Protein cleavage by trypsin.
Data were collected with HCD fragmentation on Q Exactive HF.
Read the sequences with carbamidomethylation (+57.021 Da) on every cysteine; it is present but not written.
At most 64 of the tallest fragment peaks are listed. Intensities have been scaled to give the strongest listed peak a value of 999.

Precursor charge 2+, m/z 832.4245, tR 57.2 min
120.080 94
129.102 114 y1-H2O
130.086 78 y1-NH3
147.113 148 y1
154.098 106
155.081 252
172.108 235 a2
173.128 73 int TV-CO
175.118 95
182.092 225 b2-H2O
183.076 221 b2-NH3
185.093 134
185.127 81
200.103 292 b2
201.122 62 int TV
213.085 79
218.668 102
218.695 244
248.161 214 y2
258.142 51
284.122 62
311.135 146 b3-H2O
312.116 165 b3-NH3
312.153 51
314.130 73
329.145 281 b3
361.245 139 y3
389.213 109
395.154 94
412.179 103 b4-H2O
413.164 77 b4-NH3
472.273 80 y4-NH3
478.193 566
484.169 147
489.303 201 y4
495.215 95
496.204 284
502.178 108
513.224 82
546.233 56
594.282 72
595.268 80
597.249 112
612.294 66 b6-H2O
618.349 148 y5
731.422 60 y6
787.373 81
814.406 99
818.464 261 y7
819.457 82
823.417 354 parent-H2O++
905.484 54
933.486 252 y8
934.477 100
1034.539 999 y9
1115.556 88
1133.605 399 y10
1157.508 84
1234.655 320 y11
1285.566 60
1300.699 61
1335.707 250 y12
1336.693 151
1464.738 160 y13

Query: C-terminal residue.
K, that is, lysine.

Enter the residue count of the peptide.
It has 15 residues.

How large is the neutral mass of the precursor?
By the relation M = (m/z − 1.00728) × 2, M is 1662.834 Da.

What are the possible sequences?
1. QAETTVTDSLEQLTK	0.99

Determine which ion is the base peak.
That's y9 at m/z 1034.539, in other words the last 9 residues (TDSLEQLTK), charge 1+.